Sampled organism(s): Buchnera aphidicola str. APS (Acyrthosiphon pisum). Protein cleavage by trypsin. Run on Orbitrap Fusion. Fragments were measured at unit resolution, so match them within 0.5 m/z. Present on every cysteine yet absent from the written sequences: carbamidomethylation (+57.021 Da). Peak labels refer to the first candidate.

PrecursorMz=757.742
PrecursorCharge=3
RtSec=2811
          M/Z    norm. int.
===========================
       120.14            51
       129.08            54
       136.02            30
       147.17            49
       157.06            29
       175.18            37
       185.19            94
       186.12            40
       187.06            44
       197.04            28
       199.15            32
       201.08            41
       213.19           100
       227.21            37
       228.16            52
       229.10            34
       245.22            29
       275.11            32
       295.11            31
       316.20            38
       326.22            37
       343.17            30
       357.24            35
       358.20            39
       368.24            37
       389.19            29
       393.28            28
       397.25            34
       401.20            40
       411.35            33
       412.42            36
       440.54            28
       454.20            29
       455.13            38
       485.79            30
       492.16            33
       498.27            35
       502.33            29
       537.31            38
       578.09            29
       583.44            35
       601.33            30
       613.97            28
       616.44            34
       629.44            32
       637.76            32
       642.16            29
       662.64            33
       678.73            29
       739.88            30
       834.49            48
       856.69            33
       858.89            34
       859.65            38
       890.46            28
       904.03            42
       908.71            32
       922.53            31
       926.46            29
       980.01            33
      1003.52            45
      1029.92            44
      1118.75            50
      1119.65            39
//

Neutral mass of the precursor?
2270.204 Da; that is (m/z − 1.00728) times 3.

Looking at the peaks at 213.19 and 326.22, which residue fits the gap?
The peaks are 113.03 apart, matching leucine or isoleucine (L/I) with residue mass 113.08.

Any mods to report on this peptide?
No, nothing to report.

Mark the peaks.
b(2) = 213.19, a(2) = 185.19, y(10) = 1118.75, y(1) = 147.17, y(9) = 1003.52, y(19)^2 = 1029.92, y(10) 13C = 1119.65, y(7) or y(16)^2 = 859.65, b(3) = 326.22, y(11)^2 = 616.44, y(2) = 275.11, y(5) = 629.44, b(9) = 926.46, y(9)^2 = 502.33, b(13)^2 = 678.73

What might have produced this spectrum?
VLILDEATANIDSGTEQLIQK
Conf.: 99%

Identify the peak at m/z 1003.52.
That's y(9) at m/z 1003.52, in other words the last 9 residues (SGTEQLIQK), charge 1+.

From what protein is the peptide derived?
Multidrug resistance-like ATP-binding protein MdlB (mdlB, P57552), residues 498 to 518.

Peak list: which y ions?
y1, y2, y5, y9, y10, y11 and y19.

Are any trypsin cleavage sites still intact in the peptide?
The peptide contains none.